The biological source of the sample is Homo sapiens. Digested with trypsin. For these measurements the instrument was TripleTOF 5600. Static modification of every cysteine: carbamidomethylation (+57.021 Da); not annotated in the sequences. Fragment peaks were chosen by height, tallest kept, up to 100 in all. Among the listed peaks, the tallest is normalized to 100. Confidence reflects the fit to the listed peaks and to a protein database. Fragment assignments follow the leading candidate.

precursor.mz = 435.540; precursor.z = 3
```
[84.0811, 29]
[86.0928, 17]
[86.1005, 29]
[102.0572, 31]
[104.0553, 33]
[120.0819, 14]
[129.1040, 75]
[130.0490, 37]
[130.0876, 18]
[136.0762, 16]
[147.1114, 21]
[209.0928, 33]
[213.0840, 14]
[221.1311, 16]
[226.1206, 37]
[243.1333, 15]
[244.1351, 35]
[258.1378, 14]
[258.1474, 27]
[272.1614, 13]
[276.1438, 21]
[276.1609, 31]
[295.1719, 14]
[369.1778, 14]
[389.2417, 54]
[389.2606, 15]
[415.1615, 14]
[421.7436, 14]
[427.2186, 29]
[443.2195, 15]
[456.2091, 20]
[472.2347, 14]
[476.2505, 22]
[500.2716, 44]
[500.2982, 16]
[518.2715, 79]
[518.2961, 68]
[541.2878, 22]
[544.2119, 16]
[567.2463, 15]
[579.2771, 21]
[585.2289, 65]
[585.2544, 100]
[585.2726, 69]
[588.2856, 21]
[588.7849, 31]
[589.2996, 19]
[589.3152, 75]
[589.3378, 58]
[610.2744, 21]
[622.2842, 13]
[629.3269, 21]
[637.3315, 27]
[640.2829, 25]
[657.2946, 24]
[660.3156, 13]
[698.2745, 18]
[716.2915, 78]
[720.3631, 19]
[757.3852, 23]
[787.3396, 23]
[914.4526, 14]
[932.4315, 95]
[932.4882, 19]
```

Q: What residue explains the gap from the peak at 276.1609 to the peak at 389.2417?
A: The separation is 113.0808, consistent with leucine or isoleucine (L/I) at residue mass 113.0841.

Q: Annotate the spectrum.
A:
  585.2544 b5
  932.4315 y8
  716.2915 b6
  589.3152 y5
  129.1040 y1-18
  389.2417 y3
  500.2716 y4-18
  130.0490 b1
  104.0553 imm. M
  276.1609 y2
  84.0811 imm. K-17
  258.1474 y2-18
  657.2946 internal PDMAEI
  787.3396 b7
  579.2771 y10-18^2+
  588.2856 y10^2+
  147.1114 y1
  456.2091 internal DKPD
  720.3631 y6
  130.0876 y1-17
  698.2745 b6-18
  544.2119 internal PDMAE
  567.2463 b5-18

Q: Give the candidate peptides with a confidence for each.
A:
- [Acetyl]-SDKPDMAEIEK (near certain)

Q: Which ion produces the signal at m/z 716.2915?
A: The peak at m/z 716.2915 is the ion b6, which here means the first 6 residues (SDKPDM), charge 1+.

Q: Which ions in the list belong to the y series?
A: y1, y2, y3, y5, y6, y8 and y10.